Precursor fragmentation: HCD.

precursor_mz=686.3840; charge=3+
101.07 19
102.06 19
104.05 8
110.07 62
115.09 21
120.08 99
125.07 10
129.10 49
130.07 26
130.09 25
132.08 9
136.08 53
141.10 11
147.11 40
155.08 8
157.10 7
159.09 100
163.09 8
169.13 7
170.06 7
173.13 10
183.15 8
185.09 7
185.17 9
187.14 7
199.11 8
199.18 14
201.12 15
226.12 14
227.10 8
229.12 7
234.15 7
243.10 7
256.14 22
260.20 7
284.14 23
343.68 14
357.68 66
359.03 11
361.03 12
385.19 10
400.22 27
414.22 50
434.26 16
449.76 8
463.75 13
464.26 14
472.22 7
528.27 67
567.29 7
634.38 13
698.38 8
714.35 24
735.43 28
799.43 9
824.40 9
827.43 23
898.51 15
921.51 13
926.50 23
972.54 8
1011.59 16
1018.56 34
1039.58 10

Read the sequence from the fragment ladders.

Precursor m/z 686.3840, charge 3+, neutral mass 2056.130 Da.

y series, C-terminal residue first, counted from water plus a proton (19.018):
y1 147.11: +128.09 = K
y2 260.20: +113.09 = L/I
y4 434.26: +174.06 = possibly S + S
y6 634.38: +200.12 = tentatively L/I + S, or T + V, order unknown
y7 735.43: +101.05 = T
y8 921.51: +186.08 = W
y9 1018.56: +97.05 = P
Delta (MH+ - last y): 1038.58 = a gap that this step does not resolve

The b series is read from the N-terminus and starts from a proton (1.007):
b? 528.27: +527.26 = a gap that this step does not resolve
b? 714.35: +186.08 = W
b? 827.43: +113.08 = L/I
b? 926.50: +99.07 = V
b? 1039.58: +113.08 = L/I

These steps get as far as {527.26}WLVLPWT{200.12}{174.06}LK, leaving the gaps open. Leu and Ile weigh the same, so both are written L.

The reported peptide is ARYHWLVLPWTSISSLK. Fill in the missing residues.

527.26: ARYH, 527.260 by calculation
200.12: SI, 200.116 by calculation
174.06: SS, 174.064 by calculation
The peptide's calculated mass is 2056.126 Da.

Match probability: 99%
Explained peaks:
imm. H	110.07
y1-H2O	129.10
y1-NH3	130.09
imm. Y	136.08
y1	147.11
imm. W	159.09
int(SI-CO)	173.13
int(SI)	201.12
int(PW-CO)	256.14
y2	260.20
int(PW)	284.14
b5 2+	357.68
int(PWT)	385.19
b6 2+	414.22
y4	434.26
b7 2+	463.75
b7 2+ isotope	464.26
int(PWTS)	472.22
b4	528.27
y6	634.38
b5	714.35
y7	735.43
a6	799.43
b6	827.43
a7	898.51
y8	921.51
b7	926.50
a8	1011.59
y9	1018.56
b8	1039.58